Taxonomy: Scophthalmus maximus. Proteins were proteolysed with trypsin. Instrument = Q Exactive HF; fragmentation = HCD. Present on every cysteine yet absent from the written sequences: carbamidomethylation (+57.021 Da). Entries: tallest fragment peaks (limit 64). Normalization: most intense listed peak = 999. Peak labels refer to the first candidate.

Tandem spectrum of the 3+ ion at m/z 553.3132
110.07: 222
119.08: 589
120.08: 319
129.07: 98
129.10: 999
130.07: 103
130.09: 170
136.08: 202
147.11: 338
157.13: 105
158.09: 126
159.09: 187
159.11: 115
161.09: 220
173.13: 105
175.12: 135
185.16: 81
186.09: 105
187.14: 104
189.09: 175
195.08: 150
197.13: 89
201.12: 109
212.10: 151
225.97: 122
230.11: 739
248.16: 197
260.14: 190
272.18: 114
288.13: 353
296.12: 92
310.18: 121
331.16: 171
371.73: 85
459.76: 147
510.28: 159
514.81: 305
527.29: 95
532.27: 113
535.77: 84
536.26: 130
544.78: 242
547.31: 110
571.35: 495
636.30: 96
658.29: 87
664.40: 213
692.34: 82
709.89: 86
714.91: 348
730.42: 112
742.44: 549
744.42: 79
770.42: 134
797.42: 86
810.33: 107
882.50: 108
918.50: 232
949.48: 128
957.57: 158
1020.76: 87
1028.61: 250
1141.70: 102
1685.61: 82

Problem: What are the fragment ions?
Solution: 129.10 -> y(1)-H2O, 230.11 -> b(2), 742.44 -> y(7), 571.35 -> y(11)++, 714.91 -> y(13)++, 147.11 -> y(1), 514.81 -> y(10)++, 1028.61 -> y(10), 664.40 -> y(12)++, 248.16 -> y(2), 159.09 -> imm W, 331.16 -> b(3), 130.09 -> y(1)-NH3, 957.57 -> y(9), 212.10 -> b(2)-H2O, 547.31 -> prec-H2O+++, 1141.70 -> y(11), 371.73 -> y(7)++

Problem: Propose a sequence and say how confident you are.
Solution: TQTWIASKPQAVVTK [almost certain, 99%]

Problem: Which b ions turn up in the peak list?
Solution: b2 and b3.

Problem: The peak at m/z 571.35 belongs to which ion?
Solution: The peak at m/z 571.35 comes from y(11)++, that is, the last 11 residues (IASKPQAVVTK), charge 2+.

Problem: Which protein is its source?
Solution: Cell division control protein 42 homolog (F2P81_022982, A0A6A4RXX6), residues 148 to 162 (not unique: other genes encoding it, 18).